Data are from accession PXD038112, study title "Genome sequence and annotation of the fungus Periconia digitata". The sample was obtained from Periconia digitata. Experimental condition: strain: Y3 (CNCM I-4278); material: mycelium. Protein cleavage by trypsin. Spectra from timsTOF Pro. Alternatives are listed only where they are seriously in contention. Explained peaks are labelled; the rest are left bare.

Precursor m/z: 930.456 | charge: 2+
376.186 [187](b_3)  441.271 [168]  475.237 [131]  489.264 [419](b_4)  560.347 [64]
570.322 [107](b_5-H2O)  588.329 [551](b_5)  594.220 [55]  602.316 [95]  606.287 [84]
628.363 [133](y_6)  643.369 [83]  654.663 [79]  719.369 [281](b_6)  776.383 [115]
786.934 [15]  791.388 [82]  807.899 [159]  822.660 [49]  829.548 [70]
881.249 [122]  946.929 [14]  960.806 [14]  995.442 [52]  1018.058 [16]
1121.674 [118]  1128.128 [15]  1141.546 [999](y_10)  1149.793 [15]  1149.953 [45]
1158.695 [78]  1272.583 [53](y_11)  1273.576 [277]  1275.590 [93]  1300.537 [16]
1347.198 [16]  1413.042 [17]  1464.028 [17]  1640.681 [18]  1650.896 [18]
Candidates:
1. FVELVMPWDDAPEALK	fairly high
Theoretical neutral mass: 1858.9175 Da | Share of listed intensity explained: 55% | Bonds covered: 5 of 15 | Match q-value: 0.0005 | Organism: Periconia digitata | Observed mass: 1858.897 Da | Order not fixed by the main ion series: F1-E3, P7-D10, A11-K16